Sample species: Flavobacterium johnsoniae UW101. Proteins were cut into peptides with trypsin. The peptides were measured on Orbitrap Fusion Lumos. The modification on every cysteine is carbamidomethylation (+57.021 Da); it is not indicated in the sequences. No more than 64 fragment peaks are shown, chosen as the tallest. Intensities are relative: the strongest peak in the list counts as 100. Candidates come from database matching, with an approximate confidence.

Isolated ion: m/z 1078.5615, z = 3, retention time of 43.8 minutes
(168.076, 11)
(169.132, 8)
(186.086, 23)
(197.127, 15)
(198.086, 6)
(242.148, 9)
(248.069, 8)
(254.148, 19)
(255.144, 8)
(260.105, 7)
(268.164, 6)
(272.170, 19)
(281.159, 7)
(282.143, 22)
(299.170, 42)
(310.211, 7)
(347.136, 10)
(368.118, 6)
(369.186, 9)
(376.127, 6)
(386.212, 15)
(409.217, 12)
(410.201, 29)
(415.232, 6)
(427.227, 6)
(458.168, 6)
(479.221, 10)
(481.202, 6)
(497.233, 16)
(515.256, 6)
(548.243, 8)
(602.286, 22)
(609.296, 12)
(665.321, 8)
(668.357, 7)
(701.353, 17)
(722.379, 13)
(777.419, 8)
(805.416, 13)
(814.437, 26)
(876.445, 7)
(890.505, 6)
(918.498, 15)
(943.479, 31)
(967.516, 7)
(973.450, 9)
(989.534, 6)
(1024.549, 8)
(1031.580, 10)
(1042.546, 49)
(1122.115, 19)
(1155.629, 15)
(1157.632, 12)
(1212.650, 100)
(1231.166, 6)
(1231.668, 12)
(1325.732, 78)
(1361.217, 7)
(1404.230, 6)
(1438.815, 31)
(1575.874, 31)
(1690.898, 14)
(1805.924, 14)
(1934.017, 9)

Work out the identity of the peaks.
272.17,y2 +PR
386.21,y3 +N
515.26,y4 +E
602.29,y5 +S
701.35,y6 +V
814.44,y7 +L
943.48,y8 +E
1042.55,y9 +V
1155.63,y10 +I
1212.65,y11 +G
1325.73,y12 +L
1438.82,y13 +L
1575.87,y14 +H
1690.90,y15 +D
1805.92,y16 +D
1934.02,y17 +K
967.52,y17^2
1122.12,y20^2 +PVI
1157.63,y21^2 +A
1231.17,y22^2 +F
1404.23,y25^2 +SCV
186.09,b2 +QG
299.17,b3 +I
427.23,b4 +Q
255.14,y2-NH3
369.19,y3-NH3
168.08,b2-H2O
281.16,b3-H2O
282.14,b3-NH3
409.22,b4-H2O
410.20,b4-NH3
497.23,b5-NH3
973.45,b9-H2O
169.13,internal-PV-CO
197.13,internal-PV
242.15,internal-IQ
248.07,internal-SC
260.11,internal-CV
268.16,internal-APV
310.21,internal-PVI
347.14,internal-SCV
368.12,internal-DDH
376.13,internal-QSC
415.23,internal-VFAP
481.20,internal-DDHL
668.36,internal-PVIKDD
1231.67,y22^2+i

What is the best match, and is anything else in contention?
1) QGIQSCVFAPVIKDDHLLGIVELVSENPR (99%)

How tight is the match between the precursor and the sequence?
The m/z should be 1078.5711 in theory, so the error is -8.9 ppm.

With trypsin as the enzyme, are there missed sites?
1 missed: after K13.

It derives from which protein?
GAF domain-containing protein (Fjoh_4927, A5FA41), residues 344 to 372.